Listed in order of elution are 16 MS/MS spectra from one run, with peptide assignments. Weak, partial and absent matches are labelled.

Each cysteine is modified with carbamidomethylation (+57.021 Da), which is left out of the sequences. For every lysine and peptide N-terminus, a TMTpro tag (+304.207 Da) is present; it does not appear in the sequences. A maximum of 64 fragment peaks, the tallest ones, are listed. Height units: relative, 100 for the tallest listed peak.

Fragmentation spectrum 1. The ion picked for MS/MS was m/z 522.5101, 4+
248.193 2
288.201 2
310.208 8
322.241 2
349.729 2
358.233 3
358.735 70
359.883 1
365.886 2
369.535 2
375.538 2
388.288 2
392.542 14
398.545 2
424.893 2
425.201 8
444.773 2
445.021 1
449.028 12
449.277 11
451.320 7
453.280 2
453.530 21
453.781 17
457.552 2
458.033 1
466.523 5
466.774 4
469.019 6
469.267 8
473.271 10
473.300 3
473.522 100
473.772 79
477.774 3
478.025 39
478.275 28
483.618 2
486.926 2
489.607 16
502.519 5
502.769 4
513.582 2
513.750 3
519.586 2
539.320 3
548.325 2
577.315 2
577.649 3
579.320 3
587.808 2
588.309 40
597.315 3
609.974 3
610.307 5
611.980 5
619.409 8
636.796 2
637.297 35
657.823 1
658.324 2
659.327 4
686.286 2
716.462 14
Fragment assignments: nothing assigned
Candidates: none found

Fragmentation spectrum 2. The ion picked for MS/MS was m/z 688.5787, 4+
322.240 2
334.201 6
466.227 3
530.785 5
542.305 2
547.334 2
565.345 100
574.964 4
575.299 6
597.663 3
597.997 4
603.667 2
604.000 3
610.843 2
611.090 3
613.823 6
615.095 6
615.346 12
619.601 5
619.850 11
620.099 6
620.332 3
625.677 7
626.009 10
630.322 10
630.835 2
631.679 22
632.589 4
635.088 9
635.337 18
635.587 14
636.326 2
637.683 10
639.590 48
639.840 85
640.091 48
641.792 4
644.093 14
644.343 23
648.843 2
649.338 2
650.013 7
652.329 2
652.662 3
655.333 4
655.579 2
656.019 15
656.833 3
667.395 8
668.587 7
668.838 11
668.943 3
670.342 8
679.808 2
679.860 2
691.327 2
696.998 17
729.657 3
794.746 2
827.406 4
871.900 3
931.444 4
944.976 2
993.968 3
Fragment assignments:
  565.35 y5
  574.96 y15^3
  993.97 y17^2 +PS[+79.9663]
  641.79 b7^2
  729.66 b15^3
  944.98 y17-H3PO4^2
  667.40 b3-H3PO4
  334.20 b3-H3PO4^2
  931.44 b5-H3PO4
  466.23 b5-H3PO4^2
  575.30 y15^3+i
Candidates:
- RHS[+79.9663]PS[+79.9663]PRPRAPQTSS[+79.9663]PPPVR	low
- RHS[+79.9663]PS[+79.9663]PRPRAPQTS[+79.9663]SPPPVR	very low

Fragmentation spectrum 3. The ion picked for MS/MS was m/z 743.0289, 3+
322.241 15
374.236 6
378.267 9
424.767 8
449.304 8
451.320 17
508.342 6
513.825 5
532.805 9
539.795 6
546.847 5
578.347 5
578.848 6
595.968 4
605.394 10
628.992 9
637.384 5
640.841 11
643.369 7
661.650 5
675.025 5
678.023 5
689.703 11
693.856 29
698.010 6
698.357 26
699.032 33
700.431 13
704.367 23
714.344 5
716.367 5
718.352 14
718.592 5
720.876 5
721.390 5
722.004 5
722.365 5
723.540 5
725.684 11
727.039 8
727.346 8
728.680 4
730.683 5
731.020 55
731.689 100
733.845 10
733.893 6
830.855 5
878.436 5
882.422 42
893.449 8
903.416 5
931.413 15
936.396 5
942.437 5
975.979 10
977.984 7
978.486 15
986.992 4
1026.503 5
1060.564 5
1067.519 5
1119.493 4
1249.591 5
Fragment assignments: nothing assigned
Candidates: unknown

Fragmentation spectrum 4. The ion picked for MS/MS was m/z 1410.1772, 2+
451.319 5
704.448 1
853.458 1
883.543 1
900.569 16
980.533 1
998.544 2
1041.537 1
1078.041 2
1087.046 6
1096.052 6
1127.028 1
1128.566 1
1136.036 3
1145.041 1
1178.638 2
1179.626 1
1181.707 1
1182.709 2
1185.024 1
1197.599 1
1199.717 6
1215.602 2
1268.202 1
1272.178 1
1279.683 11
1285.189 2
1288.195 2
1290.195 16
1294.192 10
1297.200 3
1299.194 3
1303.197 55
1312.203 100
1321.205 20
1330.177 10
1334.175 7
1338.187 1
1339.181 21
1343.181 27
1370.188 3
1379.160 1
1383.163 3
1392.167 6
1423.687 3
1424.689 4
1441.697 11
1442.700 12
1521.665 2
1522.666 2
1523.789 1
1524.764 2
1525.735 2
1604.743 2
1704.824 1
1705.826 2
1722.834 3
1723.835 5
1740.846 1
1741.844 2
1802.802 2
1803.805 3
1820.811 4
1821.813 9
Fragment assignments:
  451.32 y1 +K
  853.46 y5
  1041.54 y7 +ST
  1128.57 y8 +S
  1215.60 y9 +S
  1441.70 y11 +PE
  1820.81 y14 +PTT[+79.9663]
  704.45 b3 +RSR
  998.54 b5 +LT[+79.9663]
  1197.60 y9-H2O
  1423.69 y11-H2O
  1722.83 y14-H3PO4
  1802.80 y14-H2O
  900.57 b5-H3PO4
  980.53 b5-H2O
  1178.64 b7-H2O
  1179.63 b7-NH3
  1279.68 b8-H3PO4
  1424.69 y11-H2O+i
  1442.70 y11+i
  1723.84 y14-H3PO4+i
  1803.81 y14-H2O+i
  1821.81 y14+i
Candidates:
- RSRLT[+79.9663]PTT[+79.9663]PESSSTGTEDK selected as M+1	low
- RSRLT[+79.9663]PTTPES[+79.9663]SSTGTEDK selected as M+1	very low
- RSRLT[+79.9663]PT[+79.9663]TPESSSTGTEDK selected as M+1	very low
Protein match: Sequestosome-1 (Sqstm1, Q64337)

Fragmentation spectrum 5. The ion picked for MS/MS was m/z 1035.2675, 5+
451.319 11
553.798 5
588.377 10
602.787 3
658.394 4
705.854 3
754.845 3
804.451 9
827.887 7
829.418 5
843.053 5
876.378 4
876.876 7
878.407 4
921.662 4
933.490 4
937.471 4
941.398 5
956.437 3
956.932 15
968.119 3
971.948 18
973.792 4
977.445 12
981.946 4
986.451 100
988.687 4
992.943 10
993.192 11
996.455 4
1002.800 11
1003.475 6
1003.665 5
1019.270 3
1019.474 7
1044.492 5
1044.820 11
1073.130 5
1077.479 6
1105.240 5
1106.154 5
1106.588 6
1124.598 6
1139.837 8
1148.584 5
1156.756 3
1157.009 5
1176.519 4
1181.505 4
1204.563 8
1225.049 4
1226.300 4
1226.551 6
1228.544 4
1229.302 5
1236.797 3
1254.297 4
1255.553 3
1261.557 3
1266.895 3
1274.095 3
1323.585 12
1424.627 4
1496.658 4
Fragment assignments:
  451.32 y1 +K
  588.38 y2 +H
  804.45 y4 +SE
  933.49 y5 +E
  1148.58 y7 +SQ
  971.95 y14^2
  843.05 y19^3
  1261.56 y30^3
  1204.56 b7
  602.79 b7^2
  878.41 b12^2
  977.45 b22^3
  1255.55 y19-NH3^2
  658.39 b3-H3PO4
  1106.59 b7-H3PO4
  553.80 b7-H3PO4^2
  829.42 b12-H3PO4^2
  1274.10 b20-H3PO4^2
Candidates:
- RQS[+79.9663]GLYDGQTHQTVTNCAQDRESPDGSYTEEQSQESEHK selected as M+1	medium

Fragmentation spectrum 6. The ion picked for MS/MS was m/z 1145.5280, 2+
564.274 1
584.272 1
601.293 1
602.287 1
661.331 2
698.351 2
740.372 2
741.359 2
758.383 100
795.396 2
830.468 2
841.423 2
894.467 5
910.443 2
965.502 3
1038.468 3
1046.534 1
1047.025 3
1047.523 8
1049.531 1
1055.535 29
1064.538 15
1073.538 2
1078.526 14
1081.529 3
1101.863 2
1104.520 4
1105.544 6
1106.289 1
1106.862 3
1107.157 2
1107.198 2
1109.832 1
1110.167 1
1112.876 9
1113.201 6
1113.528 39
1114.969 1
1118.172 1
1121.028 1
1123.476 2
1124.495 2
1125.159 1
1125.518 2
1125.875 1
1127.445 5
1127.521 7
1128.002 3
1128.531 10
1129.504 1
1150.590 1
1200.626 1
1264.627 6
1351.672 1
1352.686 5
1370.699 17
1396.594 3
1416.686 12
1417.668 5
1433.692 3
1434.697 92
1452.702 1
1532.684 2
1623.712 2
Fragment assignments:
  564.27 y4
  661.33 y5 +P
  758.38 y6 +P
  1396.59 y12
  1623.71 y15 +GAV
  795.40 b5
  894.47 b6 +V
  965.50 b7 +A
  1150.59 b9 +NA
  1264.63 b10 +N
  1351.67 b11 +S
  1532.68 b12 +T[+79.9663]
  740.37 y6-H2O
  741.36 y6-NH3
  841.42 y7-H3PO4
  1113.53 y10-H3PO4
  830.47 b6-CH4SO
  1200.63 b10-CH4SO
  1434.70 b12-H3PO4
  584.27 PPPYE internal
Candidates:
- M[+15.9949]SQGAVANANST[+79.9663]PPPYER	fairly high
Modifications: oxidation on M1 and phosphorylation on T12
Elemental formula: C87[13C]7H150N25[15N]2O35PS
Bonds covered: 10 of 17
Protein match: RNA-binding protein 14 (Rbm14, Q8C2Q3)
Order not shown by the fragments: M1-Q3, G4-A5, N8-A9, P15-R18

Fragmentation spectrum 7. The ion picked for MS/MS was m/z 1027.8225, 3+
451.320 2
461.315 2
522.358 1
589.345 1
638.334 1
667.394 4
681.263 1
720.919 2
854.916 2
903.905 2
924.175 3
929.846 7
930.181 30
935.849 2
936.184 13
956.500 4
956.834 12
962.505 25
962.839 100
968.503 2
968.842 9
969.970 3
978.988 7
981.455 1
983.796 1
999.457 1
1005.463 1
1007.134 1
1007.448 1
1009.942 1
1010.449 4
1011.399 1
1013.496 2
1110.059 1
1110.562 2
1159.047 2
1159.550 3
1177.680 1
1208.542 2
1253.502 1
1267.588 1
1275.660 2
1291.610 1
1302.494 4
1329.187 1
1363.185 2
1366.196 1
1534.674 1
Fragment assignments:
  451.32 y1 +K
  667.39 y3 +SE
  903.91 y9^2
  1275.66 b5
  638.33 b5^2
  854.92 y9-H3PO4^2
  1177.68 b5-H3PO4
  589.35 b5-H3PO4^2
  1159.05 b11-H3PO4^2
  1159.55 b11-H3PO4^2+i
Candidates:
- QQKS[+79.9663]DS[+79.9663]EEKS[+79.9663]DSEK	low

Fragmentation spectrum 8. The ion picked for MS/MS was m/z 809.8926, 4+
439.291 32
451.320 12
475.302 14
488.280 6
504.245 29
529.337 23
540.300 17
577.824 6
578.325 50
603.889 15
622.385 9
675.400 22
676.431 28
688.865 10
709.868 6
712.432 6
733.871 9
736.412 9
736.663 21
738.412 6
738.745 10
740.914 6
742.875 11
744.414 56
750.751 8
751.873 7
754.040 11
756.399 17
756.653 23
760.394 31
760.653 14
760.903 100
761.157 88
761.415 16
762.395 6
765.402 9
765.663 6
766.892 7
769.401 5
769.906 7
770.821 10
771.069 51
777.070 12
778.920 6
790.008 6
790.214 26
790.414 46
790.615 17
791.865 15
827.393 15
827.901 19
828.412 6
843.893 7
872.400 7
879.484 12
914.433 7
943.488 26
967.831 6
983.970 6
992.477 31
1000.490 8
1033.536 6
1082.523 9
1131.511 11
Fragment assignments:
  451.32 y1 +K
  622.39 y4 +GGG
  879.48 y6 +QE
  760.39 y12^2
  843.89 y13^2 +S[+79.9663]
  992.48 y16^2 +PSL
  1131.51 y18^2 +PT[+79.9663]
  488.28 b3^2 +AKS[+79.9663]
  872.40 b17^3
  943.49 y16-H3PO4^2
  983.97 y16-NH3^2
  1082.52 y18-H3PO4^2
  439.29 b3-H3PO4^2
  578.33 b5-H3PO4^2
  766.89 b8-H2O^2
Candidates:
- AKS[+79.9663]PT[+79.9663]PSLS[+79.9663]PARNSDQEGGGK	low
- AKS[+79.9663]PT[+79.9663]PS[+79.9663]LSPARNSDQEGGGK	very low

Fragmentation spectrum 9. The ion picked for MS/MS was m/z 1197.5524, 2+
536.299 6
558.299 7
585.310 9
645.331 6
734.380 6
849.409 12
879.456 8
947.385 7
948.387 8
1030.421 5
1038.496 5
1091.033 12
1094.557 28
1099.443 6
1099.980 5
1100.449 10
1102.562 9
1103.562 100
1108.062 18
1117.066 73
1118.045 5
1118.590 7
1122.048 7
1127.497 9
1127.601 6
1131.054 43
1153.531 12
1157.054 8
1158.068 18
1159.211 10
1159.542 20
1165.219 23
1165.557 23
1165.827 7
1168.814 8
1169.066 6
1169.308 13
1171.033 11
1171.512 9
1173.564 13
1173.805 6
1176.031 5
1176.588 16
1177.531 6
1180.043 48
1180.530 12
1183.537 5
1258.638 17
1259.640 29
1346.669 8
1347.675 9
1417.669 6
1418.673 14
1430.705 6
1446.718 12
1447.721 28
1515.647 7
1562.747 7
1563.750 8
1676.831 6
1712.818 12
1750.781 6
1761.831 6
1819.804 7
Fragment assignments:
  558.30 y5
  645.33 y6 +S
  1258.64 y13
  1446.72 y15 +TS
  947.39 b5
  734.38 b4-H3PO4
  849.41 b5-H3PO4
  1030.42 b6-H2O
  948.39 b5+i
  1259.64 y13+i
  1447.72 y15+i
Candidates:
- S[+79.9663]CSIDTSPGTSSLASPASQR selected as M+1	low
- SCS[+79.9663]IDTSPGTSSLASPASQR selected as M+1	very low
Protein match: LIM domain kinase 1 (Limk1, P53668)

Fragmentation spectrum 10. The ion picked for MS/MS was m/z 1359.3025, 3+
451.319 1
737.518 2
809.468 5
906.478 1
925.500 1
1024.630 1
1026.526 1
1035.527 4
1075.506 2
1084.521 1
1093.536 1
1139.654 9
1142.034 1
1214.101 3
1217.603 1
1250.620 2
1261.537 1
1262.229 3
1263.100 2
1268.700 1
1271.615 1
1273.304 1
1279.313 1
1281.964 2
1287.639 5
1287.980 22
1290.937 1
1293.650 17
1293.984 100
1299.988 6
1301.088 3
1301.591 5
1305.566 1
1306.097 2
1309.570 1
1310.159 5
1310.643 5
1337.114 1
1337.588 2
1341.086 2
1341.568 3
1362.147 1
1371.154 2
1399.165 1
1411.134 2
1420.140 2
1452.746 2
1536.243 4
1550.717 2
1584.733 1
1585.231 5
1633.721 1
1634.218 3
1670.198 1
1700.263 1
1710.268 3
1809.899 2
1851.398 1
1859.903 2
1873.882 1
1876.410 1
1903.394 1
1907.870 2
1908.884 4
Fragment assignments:
  451.32 y1 +K
  809.47 y4 +TEQ
  1084.52 y12^2
  1142.03 y13^2 +D
  1263.10 y15^2 +LE
  737.52 b1 +K
  1024.63 b4 +ASE
  1139.65 b5 +D
  1268.70 b6 +E
  1550.72 b8 +S[+79.9663]D
  1907.87 b11 +LED
  1633.72 b19^2
  906.48 y5-H2O
  1035.53 y6-H2O
  1250.62 y8-H3PO4
  1075.51 y12-H2O^2
  1214.10 y15-H3PO4^2
  1271.62 y16-H3PO4^2
  1452.75 b8-H3PO4
  1809.90 b11-H3PO4
  1584.73 b19-H3PO4^2
  1585.23 b19-H3PO4^2+i
  1634.22 b19^2+i
  1908.88 b11+i
Candidates:
- KASEDES[+79.9663]DLEDEEEKS[+79.9663]QEDTEQK selected as M+1	high
Modifications: phosphorylation on S7 and phosphorylation on S16
Elemental formula: C138[13C]28H270N32[15N]8O72P2
Bonds covered: 9 of 22
Protein match: DNA replication licensing factor MCM3 (Mcm3, P25206)
Order not shown by the fragments: A2-E4, S7-D8, L9-E10, E12-D19, T20-Q22

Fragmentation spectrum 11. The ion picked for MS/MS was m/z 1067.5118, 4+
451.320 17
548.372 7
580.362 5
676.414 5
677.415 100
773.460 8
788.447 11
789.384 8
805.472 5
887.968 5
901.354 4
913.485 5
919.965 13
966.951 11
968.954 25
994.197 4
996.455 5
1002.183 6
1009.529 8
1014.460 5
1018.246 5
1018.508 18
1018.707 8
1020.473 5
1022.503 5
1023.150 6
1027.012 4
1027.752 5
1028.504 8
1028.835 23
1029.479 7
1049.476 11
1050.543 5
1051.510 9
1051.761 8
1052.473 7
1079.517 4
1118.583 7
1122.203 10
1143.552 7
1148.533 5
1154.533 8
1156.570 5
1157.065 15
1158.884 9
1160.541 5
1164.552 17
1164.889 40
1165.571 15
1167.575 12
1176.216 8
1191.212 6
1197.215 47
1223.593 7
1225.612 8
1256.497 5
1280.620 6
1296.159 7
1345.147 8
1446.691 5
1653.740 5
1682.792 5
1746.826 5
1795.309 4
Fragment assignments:
  451.32 y1 +K
  580.36 y2 +E
  677.42 y3 +P
  805.47 y4 +Q
  789.38 y11^2
  966.95 y14^2 +PEE
  1165.57 y17^2 +QRL
  1446.69 y23^2
  968.95 b16^2
  1167.58 b19^2 +QRL
  1280.62 b21^2 +PE
  1345.15 b22^2 +E
  1154.53 b29^3
  1795.31 b30^2 +Q
  1197.22 b30^3
  788.45 y4-NH3
  1156.57 y17-H2O^2
  1157.07 y17-NH3^2
  773.46 b5-H2O
  919.97 b16-H3PO4^2
  1118.58 b19-H3PO4^2
  1296.16 b22-H3PO4^2
Candidates:
- VRSGSGM[+15.9949]S[+79.9663]VISSSSVDQRLPEEPSSEDEQQPEK selected as M+1	very low
- VRSGS[+79.9663]GM[+15.9949]SVISSSSVDQRLPEEPSSEDEQQPEK selected as M+1	very low
- VRSGSGM[+15.9949]SVISSSS[+79.9663]VDQRLPEEPSSEDEQQPEK selected as M+1	very low
- VRSGSGM[+15.9949]SVISS[+79.9663]SSVDQRLPEEPSSEDEQQPEK selected as M+1	very low

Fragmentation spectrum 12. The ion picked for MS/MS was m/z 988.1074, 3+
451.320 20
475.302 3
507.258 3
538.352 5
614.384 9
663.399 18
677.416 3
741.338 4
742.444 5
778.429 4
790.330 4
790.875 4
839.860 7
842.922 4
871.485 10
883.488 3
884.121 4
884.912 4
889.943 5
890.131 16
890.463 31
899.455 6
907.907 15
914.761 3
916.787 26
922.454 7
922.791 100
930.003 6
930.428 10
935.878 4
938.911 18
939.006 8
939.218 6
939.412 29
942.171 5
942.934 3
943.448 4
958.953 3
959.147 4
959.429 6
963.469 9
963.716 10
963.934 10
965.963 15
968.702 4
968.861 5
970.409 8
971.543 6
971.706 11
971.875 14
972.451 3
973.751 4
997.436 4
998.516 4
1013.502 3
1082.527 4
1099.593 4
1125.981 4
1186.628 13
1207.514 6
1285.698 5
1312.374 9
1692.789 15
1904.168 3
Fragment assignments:
  451.32 y1 +K
  614.38 y2 +Y
  742.44 y3 +Q
  871.49 y4 +E
  1099.59 y6 +LD
  1186.63 y7 +S
  1285.70 y8 +V
  1013.50 b6
  507.26 b6^2
  842.92 y13-H3PO4^2
  1082.53 b7-H3PO4
  790.33 b12-H3PO4^2
  839.86 b13-H3PO4^2
  997.44 b16-H3PO4^2
  1125.98 b18-H3PO4^2
  1207.51 b19-H3PO4^2
Candidates:
- RTGS[+79.9663]NIS[+79.9663]GAS[+79.9663]SDVSLDEQYK	very low
- RTGS[+79.9663]NIS[+79.9663]GASS[+79.9663]DVSLDEQYK	very low
- RT[+79.9663]GSNIS[+79.9663]GAS[+79.9663]SDVSLDEQYK	very low
- RT[+79.9663]GSNIS[+79.9663]GASS[+79.9663]DVSLDEQYK	very low

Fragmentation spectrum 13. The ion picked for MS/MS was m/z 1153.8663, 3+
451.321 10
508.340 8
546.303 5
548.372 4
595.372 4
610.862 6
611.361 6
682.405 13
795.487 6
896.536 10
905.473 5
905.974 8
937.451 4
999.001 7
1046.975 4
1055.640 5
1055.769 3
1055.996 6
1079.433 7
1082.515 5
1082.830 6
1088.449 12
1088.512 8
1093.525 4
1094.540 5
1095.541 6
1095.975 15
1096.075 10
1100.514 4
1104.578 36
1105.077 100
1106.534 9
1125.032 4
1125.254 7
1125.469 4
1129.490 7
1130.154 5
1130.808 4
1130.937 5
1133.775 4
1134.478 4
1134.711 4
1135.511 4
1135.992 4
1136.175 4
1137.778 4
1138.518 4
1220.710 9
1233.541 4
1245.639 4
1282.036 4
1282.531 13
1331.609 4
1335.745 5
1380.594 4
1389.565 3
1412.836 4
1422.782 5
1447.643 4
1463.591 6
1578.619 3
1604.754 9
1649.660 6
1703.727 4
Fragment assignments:
  451.32 y1 +K
  508.34 y2 +G
  595.37 y3 +S
  682.41 y4 +S
  795.49 y5 +L
  896.54 y6 +T
  1220.71 y9 +PNL
  610.86 y9^2
  1335.75 y10 +D
  1422.78 y11 +S
  905.47 y15^2
  1463.59 b10
  1578.62 b11 +D
  1649.66 b12 +A
  611.36 y9^2+i
  905.97 y15^2+i
Candidates:
- EEDM[+15.9949]LS[+79.9663]GTEADAGCGLSDPNLTLSSGK selected as M+1	low
- EEDM[+15.9949]LSGT[+79.9663]EADAGCGLSDPNLTLSSGK selected as M+1	very low
Protein match: Leucine-rich repeat-containing protein 47 (Lrrc47, Q505F5)

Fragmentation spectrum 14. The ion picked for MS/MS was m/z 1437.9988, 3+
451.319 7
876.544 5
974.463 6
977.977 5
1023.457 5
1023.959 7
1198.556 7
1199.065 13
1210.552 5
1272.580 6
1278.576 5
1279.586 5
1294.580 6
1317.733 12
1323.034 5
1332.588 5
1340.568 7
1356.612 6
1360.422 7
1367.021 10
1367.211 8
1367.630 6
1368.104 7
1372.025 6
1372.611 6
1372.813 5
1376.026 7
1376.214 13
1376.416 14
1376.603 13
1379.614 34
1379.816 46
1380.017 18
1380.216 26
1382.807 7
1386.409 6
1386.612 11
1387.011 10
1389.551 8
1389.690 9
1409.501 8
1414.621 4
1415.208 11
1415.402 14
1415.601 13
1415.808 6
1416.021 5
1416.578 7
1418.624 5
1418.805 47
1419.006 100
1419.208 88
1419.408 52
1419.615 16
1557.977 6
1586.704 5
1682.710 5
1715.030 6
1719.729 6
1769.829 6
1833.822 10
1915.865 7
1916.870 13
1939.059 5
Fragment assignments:
  451.32 y1 +K
  876.54 y6
  1317.73 y10
  1198.56 y20^2
  1915.87 b14
  1294.58 b9-H2O
  1199.07 y20^2+i
  1916.87 b14+i
Candidates:
- EVDPS[+79.9663]TGELQSLQM[+15.9949]PESEGPSS[+79.9663]LDPSQEGPTGLK selected as M+1	very low
- EVDPS[+79.9663]TGELQSLQM[+15.9949]PES[+79.9663]EGPSSLDPSQEGPTGLK selected as M+1	very low
- EVDPS[+79.9663]TGELQSLQM[+15.9949]PESEGPS[+79.9663]SLDPSQEGPTGLK selected as M+1	very low

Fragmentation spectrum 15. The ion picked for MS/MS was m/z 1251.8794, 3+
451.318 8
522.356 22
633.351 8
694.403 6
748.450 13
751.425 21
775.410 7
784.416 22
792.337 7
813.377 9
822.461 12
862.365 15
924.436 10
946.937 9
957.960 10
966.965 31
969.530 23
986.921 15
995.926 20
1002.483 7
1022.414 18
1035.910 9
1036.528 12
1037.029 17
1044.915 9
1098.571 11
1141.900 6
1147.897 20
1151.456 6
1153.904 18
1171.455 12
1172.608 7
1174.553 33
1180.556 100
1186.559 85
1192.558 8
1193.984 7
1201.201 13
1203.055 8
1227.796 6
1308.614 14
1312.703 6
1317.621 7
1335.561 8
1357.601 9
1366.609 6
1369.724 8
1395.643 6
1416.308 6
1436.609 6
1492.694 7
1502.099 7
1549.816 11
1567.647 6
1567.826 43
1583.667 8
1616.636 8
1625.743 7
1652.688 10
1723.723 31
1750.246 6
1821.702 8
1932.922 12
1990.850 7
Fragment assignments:
  451.32 y1 +K
  522.36 y2 +A
  694.40 y4 +GD
  751.43 y5 +G
  822.46 y6 +A
  969.53 y7 +F
  1098.57 y8 +E
  1312.70 y10 +TL
  1369.72 y11 +G
  1567.83 y13 +PT
  784.42 y13^2
  1932.92 y16 +PST[+79.9663]
  966.97 y16^2
  1002.48 y17^2 +A
  1366.61 y22^2
  1022.41 b6
  1151.46 b7 +E
  1436.61 b9 +RE
  1583.67 b10 +F
  792.34 b10^2
  1821.70 b12 +S[+79.9663]A
  1502.10 b23^2
  1616.64 b26^2 +GGD
  1549.82 y13-H2O
  775.41 y13-H2O^2
  957.96 y16-H2O^2
  1317.62 y22-H3PO4^2
  1357.60 y22-H2O^2
  924.44 b6-H3PO4
  1652.69 b11-H3PO4
  1723.72 b12-H3PO4
  862.37 b12-H3PO4^2
  1044.92 b15-H3PO4^2
  1567.65 b26-H3PO4^2
Candidates:
- S[+79.9663]NSFSDEREFS[+79.9663]APST[+79.9663]PTGTLEFAGGDAK	low
- SNS[+79.9663]FSDEREFS[+79.9663]APST[+79.9663]PTGTLEFAGGDAK	very low
- S[+79.9663]NSFSDEREFS[+79.9663]APS[+79.9663]TPTGTLEFAGGDAK	very low
- SNSFS[+79.9663]DEREFS[+79.9663]APST[+79.9663]PTGTLEFAGGDAK	very low
Protein match: AHNAK nucleoprotein (Ahnak, E9Q616)

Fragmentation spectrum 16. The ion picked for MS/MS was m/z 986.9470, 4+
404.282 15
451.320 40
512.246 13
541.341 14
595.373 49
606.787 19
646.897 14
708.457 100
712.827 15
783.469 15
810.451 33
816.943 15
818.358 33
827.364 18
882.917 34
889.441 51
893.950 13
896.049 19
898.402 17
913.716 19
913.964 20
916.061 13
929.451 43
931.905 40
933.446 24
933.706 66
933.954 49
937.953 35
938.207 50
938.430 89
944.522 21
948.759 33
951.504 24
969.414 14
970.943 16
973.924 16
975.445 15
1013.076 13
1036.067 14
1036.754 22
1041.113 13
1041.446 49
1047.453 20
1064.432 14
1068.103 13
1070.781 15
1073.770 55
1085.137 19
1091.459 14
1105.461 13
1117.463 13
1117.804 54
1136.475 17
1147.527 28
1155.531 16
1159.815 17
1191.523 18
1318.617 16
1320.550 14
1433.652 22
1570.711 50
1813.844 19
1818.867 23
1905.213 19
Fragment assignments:
  451.32 y1 +K
  595.37 y3 +GS
  708.46 y4 +I
  646.90 y9^2
  810.45 y12^2 +PDD
  893.95 y13^2 +S[+79.9663]
  1155.53 y18^2
  818.36 b11^2
  1013.08 b23^3
  1117.46 b26^3 +SII
  1136.48 b27^3 +G
  1091.46 b6-H2O
  606.79 b8-H3PO4^2
  712.83 b10-H3PO4^2
  931.91 b14-H3PO4^2
Candidates:
- S[+79.9663]RS[+79.9663]LSNSNPDISGT[+79.9663]PTS[+79.9663]PDDEVRSIIGSK	low
- S[+79.9663]RS[+79.9663]LSNSNPDIS[+79.9663]GTPTS[+79.9663]PDDEVRSIIGSK	very low

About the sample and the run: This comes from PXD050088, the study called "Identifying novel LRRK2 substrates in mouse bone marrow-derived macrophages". The analysed material came from Mus musculus. The sample: material: bone marrow-derived macrophages. Protein cleavage by trypsin. Mass spectrometer Orbitrap Eclipse, fragmentation CID.